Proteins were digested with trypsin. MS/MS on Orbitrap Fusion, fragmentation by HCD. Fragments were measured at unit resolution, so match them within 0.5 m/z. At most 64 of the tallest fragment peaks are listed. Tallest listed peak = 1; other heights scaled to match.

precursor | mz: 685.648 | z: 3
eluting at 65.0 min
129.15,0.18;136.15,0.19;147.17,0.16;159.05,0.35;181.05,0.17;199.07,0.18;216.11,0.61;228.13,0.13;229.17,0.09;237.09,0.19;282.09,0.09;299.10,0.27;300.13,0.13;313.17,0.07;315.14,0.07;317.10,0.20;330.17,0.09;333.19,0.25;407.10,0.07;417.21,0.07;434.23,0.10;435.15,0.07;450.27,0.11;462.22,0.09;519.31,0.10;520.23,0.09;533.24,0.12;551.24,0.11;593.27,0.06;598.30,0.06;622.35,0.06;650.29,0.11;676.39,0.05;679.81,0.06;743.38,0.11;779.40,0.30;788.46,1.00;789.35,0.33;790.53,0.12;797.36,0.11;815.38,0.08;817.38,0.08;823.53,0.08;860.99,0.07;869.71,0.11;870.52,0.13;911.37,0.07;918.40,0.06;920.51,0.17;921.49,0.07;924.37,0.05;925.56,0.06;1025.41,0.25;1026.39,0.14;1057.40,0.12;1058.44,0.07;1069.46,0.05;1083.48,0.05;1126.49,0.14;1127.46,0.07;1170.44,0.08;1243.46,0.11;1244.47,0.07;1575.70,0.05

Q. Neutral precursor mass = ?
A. 2053.922 Da, obtained as 3 × (m/z − 1.00728).

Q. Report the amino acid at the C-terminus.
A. K, that is, lysine.

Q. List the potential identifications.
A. SQTYPGGTHTPMFMWWK
Estimated probability: 99%

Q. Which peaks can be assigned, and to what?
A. 129.15 (y(1)-H2O) | 136.15 (Y immonium) | 147.17 (y(1)) | 159.05 (W immonium) | 199.07 (b(2)-NH3) | 216.11 (b(2)) | 299.10 (b(3)-H2O) | 315.14 (y(2)-H2O) | 317.10 (b(3)) | 333.19 (y(2)) | 462.22 (b(4)-H2O) | 519.31 (y(3)) | 650.29 (y(4)) | 679.81 (precursor-H2O+++) | 779.40 (y(5)-H2O) | 788.46 (y(13)++) | 797.36 (y(5)) | 860.99 (y(14)-H2O++) | 869.71 (y(14)++) | 920.51 (y(15)++) | 1025.41 (y(7)) | 1026.39 (y(7) 13C) | 1126.49 (y(8)) | 1575.70 (y(13))

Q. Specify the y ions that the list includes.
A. y1, y2, y3, y4, y5, y7, y8, y13, y14 and y15.